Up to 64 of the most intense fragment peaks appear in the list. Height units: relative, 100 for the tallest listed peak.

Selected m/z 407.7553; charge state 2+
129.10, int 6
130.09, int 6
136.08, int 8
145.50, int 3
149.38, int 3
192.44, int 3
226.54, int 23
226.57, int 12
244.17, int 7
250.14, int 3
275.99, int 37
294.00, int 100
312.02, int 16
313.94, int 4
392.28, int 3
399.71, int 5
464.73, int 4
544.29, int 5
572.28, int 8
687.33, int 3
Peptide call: KIESLPK
Certainty: 0.60
Next best: something unlisted, 0.40
Matched peaks: 129.10 (y1-18); 130.09 (y1-17); 244.17 (y2)

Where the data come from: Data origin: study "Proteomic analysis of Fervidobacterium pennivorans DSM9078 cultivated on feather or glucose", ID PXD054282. Source species: Fervidobacterium pennivorans DSM 9078. Experimental condition: strain: DSM 9078; genome: CP003260. Enzymatic digestion was performed using trypsin. The instrument was Orbitrap Exploris 480.